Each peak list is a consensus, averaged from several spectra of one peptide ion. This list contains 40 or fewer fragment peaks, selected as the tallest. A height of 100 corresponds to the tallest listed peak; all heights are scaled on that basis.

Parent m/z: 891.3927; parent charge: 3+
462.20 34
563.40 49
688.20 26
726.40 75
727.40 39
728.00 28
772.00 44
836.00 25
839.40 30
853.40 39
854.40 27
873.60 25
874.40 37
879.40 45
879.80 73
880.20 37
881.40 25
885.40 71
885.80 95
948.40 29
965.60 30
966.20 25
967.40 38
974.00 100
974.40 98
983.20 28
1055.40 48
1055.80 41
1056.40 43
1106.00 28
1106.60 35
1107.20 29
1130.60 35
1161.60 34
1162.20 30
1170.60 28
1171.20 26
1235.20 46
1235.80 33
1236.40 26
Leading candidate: NENSNENYTTDFIYQLYTEEGK - fairly confident, 90%
Mods: none; Explained intensity: 48%; Bond coverage: 9 of 21
Peak identities:
- y4, 462.20
- y5, 563.40
- b6, 688.20
- y6, 726.40
- y6 M+1, 727.40
- b13++, 772.00
- y7, 839.40
- b14++, 853.40
- parent-H2O+++, 885.80
- b8-NH3, 948.40
- y8, 967.40
- b16++, 974.00
- b17++, 1055.40
- y9, 1130.60
- b19-H2O++, 1161.60
- b19++, 1170.60
- b20++, 1235.20

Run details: The biological source of the sample is Danio rerio. Note that fragmentation was by CID. Fragments were measured at unit resolution, so match them within 0.5 m/z.